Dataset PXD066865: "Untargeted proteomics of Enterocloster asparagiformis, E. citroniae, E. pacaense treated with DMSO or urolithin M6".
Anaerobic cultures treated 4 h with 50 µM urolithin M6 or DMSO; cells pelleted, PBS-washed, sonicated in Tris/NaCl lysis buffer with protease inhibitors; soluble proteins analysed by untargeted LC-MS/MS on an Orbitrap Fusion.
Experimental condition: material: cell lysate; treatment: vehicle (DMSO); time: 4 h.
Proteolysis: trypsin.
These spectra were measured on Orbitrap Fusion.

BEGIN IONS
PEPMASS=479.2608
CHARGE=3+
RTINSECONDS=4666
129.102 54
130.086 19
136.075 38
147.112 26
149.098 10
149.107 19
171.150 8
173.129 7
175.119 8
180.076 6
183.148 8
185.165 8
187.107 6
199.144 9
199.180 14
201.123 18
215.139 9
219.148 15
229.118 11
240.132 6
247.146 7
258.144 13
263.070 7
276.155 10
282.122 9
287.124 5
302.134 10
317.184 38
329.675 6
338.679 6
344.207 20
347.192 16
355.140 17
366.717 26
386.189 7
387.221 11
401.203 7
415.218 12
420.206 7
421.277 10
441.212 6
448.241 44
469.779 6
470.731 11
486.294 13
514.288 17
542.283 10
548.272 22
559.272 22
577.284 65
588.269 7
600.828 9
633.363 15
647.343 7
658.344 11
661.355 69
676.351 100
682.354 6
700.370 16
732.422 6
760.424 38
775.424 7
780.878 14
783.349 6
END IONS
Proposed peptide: FVK(cm)DIVVETAEK
Confidence in the match: leaning
Fragment ions: 676.351 [y6]; 661.355 [b5]; 577.284 [y5]; 129.102 [y1-H2O]; 448.241 [y4]; 760.424 [b6]; 147.112 [y1]; 559.272 [y5-H2O]; 548.272 [b4]; 130.086 [y1-NH3]; 201.123 [int DI-CO]; 514.288 [int VK(cm)DI]; 347.192 [y3]; 633.363 [a5]; 219.148 [a2]; 258.144 [y2-H2O]; 415.218 [int K(cm)DI]; 658.344 [y6-H2O]; 229.118 [int DI]; 276.155 [y2]; 302.134 [int K(cm)D]; 199.144 [int VV]; 171.150 [int VV-CO]; 247.146 [b2]; 401.203 [int VK(cm)D]; 775.424 [y7]; 338.679 [y6 2+]; 329.675 [y6-H2O 2+]